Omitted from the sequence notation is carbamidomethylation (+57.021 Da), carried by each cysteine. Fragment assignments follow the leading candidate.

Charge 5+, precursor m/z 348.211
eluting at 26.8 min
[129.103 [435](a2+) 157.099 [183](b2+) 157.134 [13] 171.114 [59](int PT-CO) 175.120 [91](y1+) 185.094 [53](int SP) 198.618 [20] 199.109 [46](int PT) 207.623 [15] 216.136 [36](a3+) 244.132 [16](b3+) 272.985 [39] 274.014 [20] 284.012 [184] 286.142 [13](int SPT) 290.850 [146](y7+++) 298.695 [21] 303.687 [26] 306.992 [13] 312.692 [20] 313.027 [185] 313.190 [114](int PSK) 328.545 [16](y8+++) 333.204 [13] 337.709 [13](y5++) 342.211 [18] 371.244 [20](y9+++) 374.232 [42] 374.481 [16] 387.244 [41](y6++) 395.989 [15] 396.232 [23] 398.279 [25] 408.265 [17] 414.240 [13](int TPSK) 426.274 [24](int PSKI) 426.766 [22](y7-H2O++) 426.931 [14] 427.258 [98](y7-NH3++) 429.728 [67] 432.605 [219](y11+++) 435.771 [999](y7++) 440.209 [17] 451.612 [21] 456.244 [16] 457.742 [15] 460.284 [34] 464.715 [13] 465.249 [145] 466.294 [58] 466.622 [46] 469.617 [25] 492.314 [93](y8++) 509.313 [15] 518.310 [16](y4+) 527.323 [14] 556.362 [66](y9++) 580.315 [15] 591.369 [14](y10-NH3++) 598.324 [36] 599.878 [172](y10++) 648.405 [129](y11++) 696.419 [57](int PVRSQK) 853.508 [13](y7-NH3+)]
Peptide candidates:
  GVSPTPSKIPVRSQKR (confidence 0.99)
Formula: C75H133N25O22
Calculated monoisotopic mass: 1736.0057 Da
Cleavages seen: 11 of 15
Source protein: Tastin (TROAP, Q12815)
Position in protein: 14-29
Neutral mass: 1736.019 Da

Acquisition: The specimen is from Homo sapiens. The enzyme used for digestion was trypsin. Tandem mass spectra were obtained by HCD.